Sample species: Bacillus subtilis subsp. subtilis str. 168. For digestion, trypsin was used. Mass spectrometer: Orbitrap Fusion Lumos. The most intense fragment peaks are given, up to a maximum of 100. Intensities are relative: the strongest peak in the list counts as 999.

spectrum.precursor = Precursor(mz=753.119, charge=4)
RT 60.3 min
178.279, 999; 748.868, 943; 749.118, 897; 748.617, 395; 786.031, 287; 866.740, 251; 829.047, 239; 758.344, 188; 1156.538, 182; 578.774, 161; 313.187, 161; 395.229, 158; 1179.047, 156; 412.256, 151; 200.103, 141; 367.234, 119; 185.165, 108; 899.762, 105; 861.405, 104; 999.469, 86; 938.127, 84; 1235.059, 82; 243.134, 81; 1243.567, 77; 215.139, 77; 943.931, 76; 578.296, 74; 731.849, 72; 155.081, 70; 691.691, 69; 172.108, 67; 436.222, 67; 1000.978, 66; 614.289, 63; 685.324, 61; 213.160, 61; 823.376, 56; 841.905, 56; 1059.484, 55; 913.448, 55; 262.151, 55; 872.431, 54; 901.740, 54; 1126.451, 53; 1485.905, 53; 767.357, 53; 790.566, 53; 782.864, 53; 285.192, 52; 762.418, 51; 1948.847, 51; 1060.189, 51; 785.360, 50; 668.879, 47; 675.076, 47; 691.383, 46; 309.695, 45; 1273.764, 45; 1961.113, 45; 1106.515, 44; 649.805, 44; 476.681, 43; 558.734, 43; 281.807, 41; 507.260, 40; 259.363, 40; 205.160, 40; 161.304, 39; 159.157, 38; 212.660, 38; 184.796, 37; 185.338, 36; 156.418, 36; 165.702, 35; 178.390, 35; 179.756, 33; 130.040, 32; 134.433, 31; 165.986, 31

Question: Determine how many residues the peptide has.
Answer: Number of residues: 28.

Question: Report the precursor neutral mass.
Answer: It comes to 3008.447 Da, via (m/z − 1.00728) × 4.

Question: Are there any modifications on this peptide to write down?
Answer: No reportable modification.

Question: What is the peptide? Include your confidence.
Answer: {"QALVIEGSDVLANHFGMAPGMLTEHESR": "99%"}

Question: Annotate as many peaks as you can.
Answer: [(155.081, "int(PG)"), (172.108, "a2"), (185.165, "int(LV-CO)"), (200.103, "b2"), (213.160, "int(LV)"), (215.139, "int(LT)"), (243.134, "int(IE)"), (262.151, "y2"), (285.192, "a3"), (313.187, "b3"), (395.229, "b4-NH3"), (412.256, "b4"), (436.222, "y7^2"), (578.774, "y10^2"), (614.289, "y11^2"), (675.076, "y25^4"), (748.617, "parent-H2O^4"), (748.868, "parent-NH3^4"), (749.118, "parent-NH3^4 13C"), (758.344, "y6"), (786.031, "y22^3"), (829.047, "y23^3"), (866.740, "y24^3"), (899.762, "y25^3"), (999.469, "y18^2"), (1059.484, "y9"), (1106.515, "y20^2"), (1156.538, "y10")]